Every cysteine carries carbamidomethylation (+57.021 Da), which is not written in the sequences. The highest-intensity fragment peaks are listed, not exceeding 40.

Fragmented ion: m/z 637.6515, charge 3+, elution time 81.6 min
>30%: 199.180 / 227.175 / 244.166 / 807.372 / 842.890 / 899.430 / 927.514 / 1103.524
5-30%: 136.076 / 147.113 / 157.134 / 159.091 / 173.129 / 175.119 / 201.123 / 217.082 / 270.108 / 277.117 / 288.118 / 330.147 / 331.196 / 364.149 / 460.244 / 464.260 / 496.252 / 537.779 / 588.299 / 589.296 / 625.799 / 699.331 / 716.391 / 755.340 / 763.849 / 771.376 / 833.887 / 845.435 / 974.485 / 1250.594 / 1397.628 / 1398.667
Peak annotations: 147.113 is y1 | 244.166 is y2 | 331.196 is y3 | 460.244 is y4 | 588.299 is y5 | 716.391 is y6 | 845.435 is y7 | 974.485 is y8 | 1103.524 is y9 | 1250.594 is y10 | 625.799 is y10^2 | 699.331 is y11^2 | 763.849 is y12^2 | 807.372 is y13^2 | 842.890 is y14^2 | 899.430 is y15^2 | 227.175 is b2 | 755.340 is y12-17^2 | 833.887 is y14-18^2 | 199.180 is a2 | 217.082 is internal-SE | 270.108 is internal-ASE-18 | 277.117 is internal-EF | 288.118 is internal-ASE | 364.149 is internal-SEF
Peptide: ILASEFFEEEKQESPK (99%)
Elemental formula: C86H131N19O30; Share of listed intensity explained: 78%; Backbone bonds with an ion: 15 of 15; Protein match: PHD finger protein 3 (PHF3, Q92576); Position in protein: 1165-1180; Species: Homo sapiens; Stretches of unproven order: none

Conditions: The origin of the sample is Homo sapiens. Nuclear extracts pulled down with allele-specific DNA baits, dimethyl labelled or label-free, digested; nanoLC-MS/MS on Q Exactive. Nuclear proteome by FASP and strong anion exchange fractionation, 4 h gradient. Experimental condition: strain: LoVo. Fragmentation type: HCD.